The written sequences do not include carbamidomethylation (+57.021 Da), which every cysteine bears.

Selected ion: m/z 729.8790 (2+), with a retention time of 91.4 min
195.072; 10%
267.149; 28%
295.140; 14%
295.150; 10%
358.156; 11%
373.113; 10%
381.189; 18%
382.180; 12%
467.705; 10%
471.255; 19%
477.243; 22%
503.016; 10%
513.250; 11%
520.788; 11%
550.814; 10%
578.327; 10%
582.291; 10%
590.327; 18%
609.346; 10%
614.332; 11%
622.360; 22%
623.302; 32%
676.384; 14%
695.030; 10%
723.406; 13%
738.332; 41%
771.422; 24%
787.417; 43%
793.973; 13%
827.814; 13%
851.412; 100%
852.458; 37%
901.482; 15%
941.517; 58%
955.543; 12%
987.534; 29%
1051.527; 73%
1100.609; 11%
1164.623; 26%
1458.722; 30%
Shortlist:
1. FFLSIIDEISM[Oxidation]K (prob. 90%)
Mods: oxidation on M11 | Formula: C68H107N13O20S | Cleavages seen: 5 of 11 | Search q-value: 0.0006
Matched peaks: 267.149 a2; 295.140 b2; 358.156 int(IDE); 477.243 b4-H2O; 590.327 b5-H2O; 623.302 y5; 738.332 y6; 787.417 y7-CH4SO; 851.412 y7; 987.534 y9-CH4SO; 1051.527 y9; 1100.609 y10-CH4SO; 1164.623 y10

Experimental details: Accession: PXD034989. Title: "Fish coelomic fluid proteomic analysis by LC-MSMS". The proteins had been digested by trypsin. MS used: timsTOF Pro.